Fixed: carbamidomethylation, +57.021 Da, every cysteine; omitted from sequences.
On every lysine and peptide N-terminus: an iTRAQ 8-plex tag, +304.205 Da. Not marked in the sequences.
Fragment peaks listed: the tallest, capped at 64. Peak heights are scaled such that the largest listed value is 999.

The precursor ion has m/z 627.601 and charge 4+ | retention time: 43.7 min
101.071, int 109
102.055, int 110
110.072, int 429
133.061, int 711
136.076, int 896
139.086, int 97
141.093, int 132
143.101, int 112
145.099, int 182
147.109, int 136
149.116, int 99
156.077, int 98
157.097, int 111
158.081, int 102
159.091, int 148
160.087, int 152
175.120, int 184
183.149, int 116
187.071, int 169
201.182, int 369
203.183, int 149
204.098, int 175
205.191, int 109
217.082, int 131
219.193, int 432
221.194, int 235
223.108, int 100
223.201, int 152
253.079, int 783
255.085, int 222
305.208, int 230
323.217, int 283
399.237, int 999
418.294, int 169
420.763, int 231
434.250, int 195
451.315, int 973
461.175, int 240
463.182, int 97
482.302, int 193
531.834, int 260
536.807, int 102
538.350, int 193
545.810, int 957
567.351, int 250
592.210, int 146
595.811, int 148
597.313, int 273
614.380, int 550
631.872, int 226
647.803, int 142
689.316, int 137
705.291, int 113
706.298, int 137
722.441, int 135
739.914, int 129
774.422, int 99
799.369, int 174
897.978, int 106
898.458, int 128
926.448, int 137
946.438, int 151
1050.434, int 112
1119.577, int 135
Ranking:
  REIIFVAETDSNDVYK 90%
Modified residues: only the fixed ones | Explained intensity: 24% | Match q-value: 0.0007 | Protein: Dolichyl-diphosphooligosaccharide--protein glycosyltransferase subunit 2 (C7M84_014726, A0A3R7QH39) | Organism: Penaeus vannamei | Precursor neutral mass: 2506.375 Da
Fragment assignments: 102.055 Imm-E, 136.076 Imm-Y, 451.315 y1, 482.302 b5^2+, 531.834 b6^2+, 567.351 b7^2+, 614.380 y2, 631.872 b8^2+, 739.914 b10^2+, 774.422 b11-H2O^2+, 897.978 b13^2+

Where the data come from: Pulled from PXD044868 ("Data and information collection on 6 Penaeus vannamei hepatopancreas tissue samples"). Source organism: Penaeus vannamei. Recorded for this sample: material: hepatopancreas; treatment: white spot syndrome virus infection; time: 12 h post infection. Proteolysis: trypsin. What were the spectra measured on? Q Exactive HF.